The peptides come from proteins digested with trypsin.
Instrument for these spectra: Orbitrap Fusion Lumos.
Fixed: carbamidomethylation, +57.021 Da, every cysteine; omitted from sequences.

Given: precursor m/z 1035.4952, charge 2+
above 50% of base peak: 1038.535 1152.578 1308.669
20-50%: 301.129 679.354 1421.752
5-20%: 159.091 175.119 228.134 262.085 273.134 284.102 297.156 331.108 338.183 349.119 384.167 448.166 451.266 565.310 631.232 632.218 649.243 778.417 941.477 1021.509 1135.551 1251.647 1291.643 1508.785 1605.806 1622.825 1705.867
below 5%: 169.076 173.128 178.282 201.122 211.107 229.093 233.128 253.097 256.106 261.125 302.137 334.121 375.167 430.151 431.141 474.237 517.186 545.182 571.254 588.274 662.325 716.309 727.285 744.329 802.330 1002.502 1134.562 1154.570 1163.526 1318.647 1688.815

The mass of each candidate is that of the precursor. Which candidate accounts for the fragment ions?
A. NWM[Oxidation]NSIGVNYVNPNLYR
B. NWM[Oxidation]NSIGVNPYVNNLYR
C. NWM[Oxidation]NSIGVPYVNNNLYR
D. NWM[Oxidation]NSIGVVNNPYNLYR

Pick B, NWM[Oxidation]NSIGVNPYVNNLYR.

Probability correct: 0.99
Peak labels: 159.091 = immonium W; 173.128 = int(SI-CO); 175.119 = y1+; 201.122 = int(SI); 228.134 = int(NL); 229.093 = int(NN); 233.128 = int(PY-CO); 261.125 = int(PY); 262.085 = int(M[Oxidation]N); 273.134 = a2+; 284.102 = b2-NH3+; 301.129 = b2+; 331.108 = int(M[Oxidation]NS-H2O); 334.121 = int(WM[Oxidation]); 338.183 = y2+; 349.119 = int(M[Oxidation]NS); 375.167 = int(NPY); 384.167 = b3-CH4SO+; 430.151 = b3-H2O+; 431.141 = b3-NH3+; 448.166 = b3+; 451.266 = y3+; 474.237 = int(VNPY); 545.182 = b4-NH3+; 565.310 = y4+; 588.274 = int(PYVNN); 631.232 = b5-H2O+; 632.218 = b5-NH3+; 649.243 = b5+; 662.325 = y5-NH3+; 679.354 = y5+; 778.417 = y6+; 941.477 = y7+; 1021.509 = y8-NH3+; 1038.535 = y8+; 1135.551 = y9-NH3+; 1152.578 = y9+; 1251.647 = y10+; 1291.643 = y11-NH3+; 1308.669 = y11+; 1421.752 = y12+; 1508.785 = y13+; 1605.806 = y14-NH3+; 1622.825 = y14+; 1705.867 = y15-CH4SO+